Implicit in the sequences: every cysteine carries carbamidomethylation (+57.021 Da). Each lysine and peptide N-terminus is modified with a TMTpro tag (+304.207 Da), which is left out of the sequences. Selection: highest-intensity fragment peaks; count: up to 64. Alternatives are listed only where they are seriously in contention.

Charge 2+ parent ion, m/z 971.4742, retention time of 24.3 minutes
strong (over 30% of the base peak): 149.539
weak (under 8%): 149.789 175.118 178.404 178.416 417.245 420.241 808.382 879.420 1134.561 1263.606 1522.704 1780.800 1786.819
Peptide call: DCVEALTTSEDIER (prob. 90%)
Modified residues: only the fixed ones
Matched intensity: 9%
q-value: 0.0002
Taxon: Homo sapiens
Observed mass: 1940.934 Da
Order not fixed by the main ion series: C2-V3, L6-D11, I12-E13
Assignments: 175.118: y1, 417.245: y3, 420.241: b1, 808.382: b4, 879.420: b5, 1134.561: y10, 1263.606: y11, 1522.704: y13

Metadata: The sample is from Homo sapiens. The digesting enzyme was trypsin. Instrument used: Orbitrap Fusion Lumos. Fragmentation used: HCD.